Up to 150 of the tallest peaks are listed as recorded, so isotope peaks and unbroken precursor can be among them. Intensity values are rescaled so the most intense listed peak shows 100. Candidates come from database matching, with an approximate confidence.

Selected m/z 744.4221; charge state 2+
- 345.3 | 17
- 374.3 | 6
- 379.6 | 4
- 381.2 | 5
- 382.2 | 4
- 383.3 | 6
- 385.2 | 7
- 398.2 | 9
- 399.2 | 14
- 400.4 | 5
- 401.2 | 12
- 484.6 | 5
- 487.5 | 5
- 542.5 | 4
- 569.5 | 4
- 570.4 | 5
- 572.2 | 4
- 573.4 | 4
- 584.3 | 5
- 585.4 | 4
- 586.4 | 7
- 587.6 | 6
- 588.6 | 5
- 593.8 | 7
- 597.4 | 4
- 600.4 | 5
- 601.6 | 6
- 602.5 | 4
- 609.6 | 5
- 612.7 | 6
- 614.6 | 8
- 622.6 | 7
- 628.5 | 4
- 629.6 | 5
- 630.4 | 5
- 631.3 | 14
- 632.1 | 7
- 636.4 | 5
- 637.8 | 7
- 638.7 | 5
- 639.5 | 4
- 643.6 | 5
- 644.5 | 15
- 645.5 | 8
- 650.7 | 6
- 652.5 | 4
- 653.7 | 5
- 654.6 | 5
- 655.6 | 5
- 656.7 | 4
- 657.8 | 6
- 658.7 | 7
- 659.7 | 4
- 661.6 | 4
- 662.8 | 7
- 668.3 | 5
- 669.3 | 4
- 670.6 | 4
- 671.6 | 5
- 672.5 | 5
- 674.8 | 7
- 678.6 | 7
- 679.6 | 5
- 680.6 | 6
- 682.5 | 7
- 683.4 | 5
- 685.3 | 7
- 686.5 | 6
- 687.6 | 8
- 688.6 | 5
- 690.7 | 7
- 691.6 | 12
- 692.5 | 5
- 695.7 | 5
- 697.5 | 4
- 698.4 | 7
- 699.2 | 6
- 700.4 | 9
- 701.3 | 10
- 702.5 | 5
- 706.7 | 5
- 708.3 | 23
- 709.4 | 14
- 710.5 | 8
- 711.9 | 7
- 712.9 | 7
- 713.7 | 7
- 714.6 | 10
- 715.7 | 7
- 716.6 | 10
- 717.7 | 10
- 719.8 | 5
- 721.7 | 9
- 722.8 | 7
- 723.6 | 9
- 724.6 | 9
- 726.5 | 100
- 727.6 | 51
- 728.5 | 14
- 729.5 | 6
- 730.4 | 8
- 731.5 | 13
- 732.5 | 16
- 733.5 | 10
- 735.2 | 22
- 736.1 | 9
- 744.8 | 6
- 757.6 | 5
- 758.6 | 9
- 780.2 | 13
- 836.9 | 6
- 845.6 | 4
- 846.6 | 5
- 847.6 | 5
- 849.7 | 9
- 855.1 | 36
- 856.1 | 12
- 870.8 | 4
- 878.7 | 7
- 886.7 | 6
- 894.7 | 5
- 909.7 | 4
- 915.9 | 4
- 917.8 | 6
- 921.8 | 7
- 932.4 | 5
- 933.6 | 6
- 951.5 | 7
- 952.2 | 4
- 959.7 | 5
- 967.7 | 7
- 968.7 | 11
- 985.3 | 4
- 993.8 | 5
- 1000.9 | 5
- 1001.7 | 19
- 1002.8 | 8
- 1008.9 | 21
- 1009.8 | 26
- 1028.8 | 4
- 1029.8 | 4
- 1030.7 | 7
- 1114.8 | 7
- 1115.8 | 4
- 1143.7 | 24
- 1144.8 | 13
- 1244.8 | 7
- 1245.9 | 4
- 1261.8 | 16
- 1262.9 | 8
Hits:
#1 IIFIDEIDAITPK (confidence 0.99)
Modified residues: none
Formula: C70H114N14O21
Calculated monoisotopic mass: 1486.8283 Da
Intensity explained: 13%
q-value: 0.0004
Protein match: Nuclear valosin-containing protein-like (NVL, O15381)
Measured neutral mass: 1486.830 Da
Specificity: one end was not made by the enzyme
Peak assignments:
- b10, 1143.7
- y9, 1001.7
- y3, 345.3
- y11, 1261.8
- y6, 644.5
- b10 iso1, 1144.8
- b6, 731.5
- y6 iso1, 645.5
- y11 iso1, 1262.9
- y9 iso1, 1002.8
- b9, 1030.7
- b3, 374.3
- y7, 757.6
- b4, 487.5
- b8, 959.7

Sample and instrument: Species: Homo sapiens. Sample details: strain: HEK293T; material: cells; treatment: bait: MALAT1-targeting guide RNA; method: CARPID proximity labelling, LC-MS/MS. Digestion was done with trypsin. Expect fragment mass errors of up to 0.5 m/z.